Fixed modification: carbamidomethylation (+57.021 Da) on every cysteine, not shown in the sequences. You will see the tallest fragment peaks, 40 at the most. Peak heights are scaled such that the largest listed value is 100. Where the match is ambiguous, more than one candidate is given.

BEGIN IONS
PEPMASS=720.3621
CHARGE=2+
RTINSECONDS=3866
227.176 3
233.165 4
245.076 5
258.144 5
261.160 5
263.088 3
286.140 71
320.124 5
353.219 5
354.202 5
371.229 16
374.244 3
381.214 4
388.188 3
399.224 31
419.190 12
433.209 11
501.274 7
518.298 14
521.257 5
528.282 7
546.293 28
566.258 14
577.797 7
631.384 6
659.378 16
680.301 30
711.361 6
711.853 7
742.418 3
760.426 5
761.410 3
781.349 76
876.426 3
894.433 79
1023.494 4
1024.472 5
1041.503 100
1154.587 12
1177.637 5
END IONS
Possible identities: {"GDLLFLTNFRED": 0.99}
Elemental formula: C65H98N16O21
Calculated mass: 1438.7092 Da
Cleavages seen: 8 of 11
Source protein: Signal peptidase complex catalytic subunit SEC11C (SEC11C, Q9BY50)
Precursor neutral mass: 1438.710 Da
Fragment assignments: 227.176: internal LL; 233.165: internal LF-CO; 245.076: y(2)-H2O; 258.144: a(3); 261.160: internal LF; 263.088: y(2); 286.140: b(3); 371.229: a(4); 374.244: internal LLF; 381.214: b(4)-H2O; 399.224: b(4); 419.190: y(3); 518.298: a(5); 521.257: y(8)++; 528.282: b(5)-H2O; 546.293: b(5); 566.258: y(4); 577.797: y(9)++; 631.384: a(6); 659.378: b(6); 680.301: y(5); 711.361: precursor-H2O++; 711.853: precursor-NH3++; 742.418: b(7)-H2O; 760.426: b(7); 781.349: y(6); 876.426: y(7)-H2O; 894.433: y(7); 1023.494: y(8)-H2O; 1024.472: y(8)-NH3; 1041.503: y(8); 1154.587: y(9); 1177.637: b(10)

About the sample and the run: Source organism: Homo sapiens. Fragmentation was done with HCD.